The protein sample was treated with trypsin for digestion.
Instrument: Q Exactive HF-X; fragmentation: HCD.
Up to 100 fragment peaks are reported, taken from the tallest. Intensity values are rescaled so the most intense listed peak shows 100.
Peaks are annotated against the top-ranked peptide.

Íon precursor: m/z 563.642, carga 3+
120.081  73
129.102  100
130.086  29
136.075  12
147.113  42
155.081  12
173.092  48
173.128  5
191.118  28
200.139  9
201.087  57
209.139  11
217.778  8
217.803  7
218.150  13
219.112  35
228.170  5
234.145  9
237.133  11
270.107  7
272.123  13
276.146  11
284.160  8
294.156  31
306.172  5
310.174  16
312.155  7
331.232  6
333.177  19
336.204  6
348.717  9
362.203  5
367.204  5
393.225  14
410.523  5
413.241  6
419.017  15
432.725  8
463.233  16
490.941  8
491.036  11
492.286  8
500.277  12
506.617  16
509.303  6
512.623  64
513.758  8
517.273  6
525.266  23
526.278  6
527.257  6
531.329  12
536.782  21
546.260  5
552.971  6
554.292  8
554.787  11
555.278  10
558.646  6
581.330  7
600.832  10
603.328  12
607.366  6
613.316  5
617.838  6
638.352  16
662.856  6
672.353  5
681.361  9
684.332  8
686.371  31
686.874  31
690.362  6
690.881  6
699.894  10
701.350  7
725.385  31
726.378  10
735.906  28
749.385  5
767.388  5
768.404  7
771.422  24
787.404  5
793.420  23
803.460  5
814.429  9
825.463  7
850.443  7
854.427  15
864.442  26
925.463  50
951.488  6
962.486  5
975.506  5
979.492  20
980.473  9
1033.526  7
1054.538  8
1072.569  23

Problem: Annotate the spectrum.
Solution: {"imm(F)": 120.081, "y(1)-H2O": 129.102, "y(1)-NH3": 130.086, "imm(Y)": 136.075, "y(1)": 147.113, "a(2)": 191.118, "b(2)": 219.112, "b(5)(2+)": 306.172, "y(2)": 310.174, "b(7)(2+)": 413.241, "y(7)(2+)": 432.725, "y(12)(3+)": 490.941, "y(4)-NH3": 492.286, "y(4)": 509.303, "b(9)-H2O(2+)": 517.273, "b(9)(2+)": 526.278, "int PEEAK": 555.278, "y(10)(2+)": 617.838, "y(5)": 638.352, "b(12)-H2O(2+)": 681.361, "y(11)(2+)": 686.371, "y(11)(2+)+i": 686.874, "b(12)(2+)": 690.362, "y(12)(2+)": 735.906, "y(6)-H2O": 749.385, "y(6)": 767.388, "y(13)(2+)": 771.422, "b(7)": 825.463, "y(7)": 864.442}

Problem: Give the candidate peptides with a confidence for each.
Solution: FAVHRITPEEAKYK (firm, 99%)
Further peaks fit a co-eluting peptide: AEAESLYQSK (2+, m/z 563.27): b(2) 201.087, y(2) 234.145, b(3) 272.123, y(3) 362.203, y(4) 525.266, y(6) 725.385, y(7) 854.427, y(8) 925.463